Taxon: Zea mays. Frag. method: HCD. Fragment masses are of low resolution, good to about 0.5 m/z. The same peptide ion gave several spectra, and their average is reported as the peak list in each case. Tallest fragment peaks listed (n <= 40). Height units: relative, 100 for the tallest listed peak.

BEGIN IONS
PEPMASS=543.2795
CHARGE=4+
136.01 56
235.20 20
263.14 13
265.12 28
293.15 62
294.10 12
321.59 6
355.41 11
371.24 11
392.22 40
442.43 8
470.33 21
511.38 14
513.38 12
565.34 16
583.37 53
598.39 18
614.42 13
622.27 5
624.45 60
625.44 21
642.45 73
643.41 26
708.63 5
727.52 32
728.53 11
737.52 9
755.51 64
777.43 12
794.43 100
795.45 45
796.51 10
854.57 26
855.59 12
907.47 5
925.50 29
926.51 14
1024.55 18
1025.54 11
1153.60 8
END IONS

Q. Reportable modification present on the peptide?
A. Negative.

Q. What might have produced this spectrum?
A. RDVVATIVYEVMPNPSDHK 0.99

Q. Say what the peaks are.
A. 136.01 = imm. Y | 321.59 = b6 2+ | 371.24 = b3 | 442.43 = a4 | 470.33 = b4 | 583.37 = y5 | 614.42 = a6 or b11-H2O 2+ | 624.45 = b6-H2O | 625.44 = b6-H2O 13C | 642.45 = b6 | 643.41 = b6 13C | 708.63 = y12 2+ | 727.52 = a7 | 737.52 = b7-H2O or b13 2+ | 755.51 = b7 | 777.43 = y7-NH3 | 794.43 = y7 | 795.45 = y7 13C | 854.57 = b8 | 855.59 = b8 13C | 907.47 = y8-H2O | 925.50 = y8 | 926.51 = y8 13C | 1024.55 = y9 | 1025.54 = y9 13C | 1153.60 = y10

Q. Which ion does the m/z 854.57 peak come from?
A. m/z 854.57, ion b8, the first 8 residues (RDVVATIV), charge 1+.

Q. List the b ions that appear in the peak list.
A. b3, b4, b6, b7 and b8.

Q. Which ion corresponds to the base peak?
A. The ion at m/z 794.43 is y7, corresponding to the last 7 residues (PNPSDHK), charge 1+.

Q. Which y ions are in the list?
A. y5, y7, y8, y9, y10 and y12.